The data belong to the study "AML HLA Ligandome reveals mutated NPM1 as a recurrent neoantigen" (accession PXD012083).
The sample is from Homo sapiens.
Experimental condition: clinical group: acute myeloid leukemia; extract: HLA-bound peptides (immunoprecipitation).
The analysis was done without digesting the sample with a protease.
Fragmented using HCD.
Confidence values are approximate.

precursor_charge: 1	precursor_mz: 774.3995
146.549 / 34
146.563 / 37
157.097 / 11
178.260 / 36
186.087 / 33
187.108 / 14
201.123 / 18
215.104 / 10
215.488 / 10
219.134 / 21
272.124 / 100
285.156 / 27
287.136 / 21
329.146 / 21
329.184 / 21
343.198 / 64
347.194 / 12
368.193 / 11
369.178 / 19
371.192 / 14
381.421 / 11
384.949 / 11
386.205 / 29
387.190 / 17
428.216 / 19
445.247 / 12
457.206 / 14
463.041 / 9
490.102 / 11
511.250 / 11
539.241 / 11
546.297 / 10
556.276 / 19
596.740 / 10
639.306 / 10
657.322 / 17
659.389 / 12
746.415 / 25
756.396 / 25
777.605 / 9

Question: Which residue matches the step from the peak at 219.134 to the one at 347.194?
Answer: With a residue mass of 128.059, glutamine (Q) matches the gap of 128.060.

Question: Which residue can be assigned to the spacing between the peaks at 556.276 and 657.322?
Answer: The interval measures 101.046 and matches threonine (T), residue mass 101.048.

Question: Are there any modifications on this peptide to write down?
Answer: No, there is none to report.

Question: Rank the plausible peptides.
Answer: VGDVGQTV (confidence 99%)

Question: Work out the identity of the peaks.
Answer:
ion	m/z
b2	157.10
y2-H2O	201.12
y2	219.13
b3	272.12
int. VGQ	285.16
int. GQT	287.14
int. GDVG	329.15
y3-H2O	329.18
a4	343.20
y3	347.19
b4	371.19
y4-H2O	386.21
y4-NH3	387.19
b5	428.22
b6-NH3	539.24
b6	556.28
b7-H2O	639.31
b7	657.32
prec-H2O	756.40

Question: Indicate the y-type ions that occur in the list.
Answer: y2 and y3.

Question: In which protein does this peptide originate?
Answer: Cofilin-1 (CFL1, P23528), residues 57 to 64.

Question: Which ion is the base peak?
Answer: Assignment for m/z 272.124: b3, i.e. the first 3 residues (VGD), charge 1+.